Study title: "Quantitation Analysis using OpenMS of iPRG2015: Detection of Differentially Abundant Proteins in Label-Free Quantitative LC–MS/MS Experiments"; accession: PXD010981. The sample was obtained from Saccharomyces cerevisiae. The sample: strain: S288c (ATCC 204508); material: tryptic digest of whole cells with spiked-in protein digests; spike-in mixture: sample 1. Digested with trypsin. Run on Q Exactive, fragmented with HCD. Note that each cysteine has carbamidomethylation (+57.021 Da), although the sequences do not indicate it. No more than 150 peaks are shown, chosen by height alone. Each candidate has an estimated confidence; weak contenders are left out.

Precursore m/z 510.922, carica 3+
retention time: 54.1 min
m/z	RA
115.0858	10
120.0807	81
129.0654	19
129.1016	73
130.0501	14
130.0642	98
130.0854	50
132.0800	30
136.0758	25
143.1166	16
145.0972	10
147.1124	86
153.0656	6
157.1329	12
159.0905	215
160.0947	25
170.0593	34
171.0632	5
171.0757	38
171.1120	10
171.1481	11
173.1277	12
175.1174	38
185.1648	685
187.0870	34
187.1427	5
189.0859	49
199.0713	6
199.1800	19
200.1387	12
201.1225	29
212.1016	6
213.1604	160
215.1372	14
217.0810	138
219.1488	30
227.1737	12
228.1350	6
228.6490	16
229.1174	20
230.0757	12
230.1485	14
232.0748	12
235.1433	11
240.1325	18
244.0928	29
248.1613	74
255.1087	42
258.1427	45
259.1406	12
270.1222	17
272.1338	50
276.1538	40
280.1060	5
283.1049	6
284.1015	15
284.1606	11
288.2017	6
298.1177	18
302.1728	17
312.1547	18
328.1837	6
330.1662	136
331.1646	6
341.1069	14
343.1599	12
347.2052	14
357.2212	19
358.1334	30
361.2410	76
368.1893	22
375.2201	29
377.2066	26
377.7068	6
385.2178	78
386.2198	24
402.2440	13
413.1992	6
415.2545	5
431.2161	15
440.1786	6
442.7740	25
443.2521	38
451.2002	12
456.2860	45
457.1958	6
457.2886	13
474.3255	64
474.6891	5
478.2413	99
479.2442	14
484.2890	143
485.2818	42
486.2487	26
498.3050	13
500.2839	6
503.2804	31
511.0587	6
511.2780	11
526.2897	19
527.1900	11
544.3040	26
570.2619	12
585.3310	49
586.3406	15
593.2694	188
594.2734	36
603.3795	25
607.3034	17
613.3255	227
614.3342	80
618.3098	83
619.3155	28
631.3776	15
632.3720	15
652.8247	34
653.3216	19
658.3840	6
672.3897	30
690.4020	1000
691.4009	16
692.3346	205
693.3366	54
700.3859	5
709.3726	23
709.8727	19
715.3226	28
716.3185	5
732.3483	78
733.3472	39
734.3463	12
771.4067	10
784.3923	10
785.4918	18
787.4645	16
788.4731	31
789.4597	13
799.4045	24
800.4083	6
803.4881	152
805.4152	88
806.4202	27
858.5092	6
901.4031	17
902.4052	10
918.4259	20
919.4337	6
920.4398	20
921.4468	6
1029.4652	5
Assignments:
147.1124: y1 +K
276.1538: y2 +E
375.2201: y3 +V
503.2804: y4 +Q
618.3098: y5 +D
732.3483: y6 +N
918.4259: y7 +W
272.1338: b2 +DR
385.2178: b3 +L
484.2890: b4 +V
613.3255: b5 +E
799.4045: b6 +W
129.1016: y1-H2O
130.0854: y1-NH3
258.1427: y2-H2O
486.2487: y4-NH3
715.3226: y6-NH3
901.4031: y7-NH3
451.2002: y7-NH3^2
1029.4652: y8-H2O
255.1087: b2-NH3
368.1893: b3-NH3
570.2619: b9-NH3^2
357.2212: a3
585.3310: a5
771.4067: a6
343.1599: DQV internal
358.1334: NDQ internal
159.0905: immonium W
160.0947: immonium W isotope
386.2198: b3 isotope
614.3342: b5 isotope
619.3155: y5 isotope
733.3472: y6 isotope
734.3463: y6 2nd isotope
800.4083: b6 isotope
902.4052: y7-NH3 isotope
919.4337: y7 isotope
First choice: DRLVEWNDQVEK 99%
Modified residues: none
Calculated mass: 1529.7474 Da
Matched intensity: 27%
Backbone bonds with an ion: 10 of 11
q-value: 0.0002
Protein match: 26S proteasome regulatory subunit RPN9 (RPN9, Q04062)
Location: 368-379
Species: Saccharomyces cerevisiae
Observed mass: 1529.744 Da
Probable co-eluting peptide: TDIVDMATR/2 at m/z 511.25, with y1 175.1174, b2 217.0810, b3 330.1662, y4 478.2413, y5 593.2694, y6 692.3346, y7 805.4152, y8 920.4398